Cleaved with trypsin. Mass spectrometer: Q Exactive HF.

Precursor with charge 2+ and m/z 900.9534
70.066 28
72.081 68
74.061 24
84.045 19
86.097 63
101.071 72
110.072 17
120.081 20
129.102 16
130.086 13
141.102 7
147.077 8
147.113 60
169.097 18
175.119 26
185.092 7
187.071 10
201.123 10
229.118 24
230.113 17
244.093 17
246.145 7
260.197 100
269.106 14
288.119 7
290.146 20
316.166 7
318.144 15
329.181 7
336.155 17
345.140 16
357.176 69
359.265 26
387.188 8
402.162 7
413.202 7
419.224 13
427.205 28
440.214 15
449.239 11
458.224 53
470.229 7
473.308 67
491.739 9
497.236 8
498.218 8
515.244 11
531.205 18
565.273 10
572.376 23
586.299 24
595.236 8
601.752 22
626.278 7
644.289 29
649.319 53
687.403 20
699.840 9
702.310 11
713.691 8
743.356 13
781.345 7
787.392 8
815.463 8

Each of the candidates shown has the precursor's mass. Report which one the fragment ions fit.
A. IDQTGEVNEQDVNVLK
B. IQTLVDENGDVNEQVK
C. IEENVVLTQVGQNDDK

The answer is A, IDQTGEVNEQDVNVLK.

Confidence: 99%
Peak annotations: 260.20 (y2); 101.07 (Imm-Q); 357.18 (b3); 72.08 (Imm-V); 473.31 (y4); 86.10 (Imm-L/I); 147.11 (y1); 458.22 (b4); 644.29 (b6); 359.27 (y3); 74.06 (Imm-T); 229.12 (b2); 572.38 (y5); 687.40 (y6); 84.05 (Imm-E-H2O); 230.11 (internal QT); 244.09 (internal DQ); 345.14 (internal DQT); 129.10 (y1-H2O); 440.21 (b4-H2O); 130.09 (y1-NH3); 743.36 (b7); 515.24 (b5); 187.07 (internal GE); 201.12 (a2); 497.24 (b5-H2O); 387.19 (internal TGEV); 498.22 (b5-NH3); 815.46 (y7); 288.12 (internal TGE); 626.28 (b6-H2O); 402.16 (internal DQTG); 329.18 (a3)
Likely also present: STFIHGEEGEDVTPAFGQQEIHDR/3 at m/z 900.42, with 175.12 (y1); 290.15 (y2); 336.16 (b3); 427.21 (y3); 449.24 (b4); 586.30 (b5)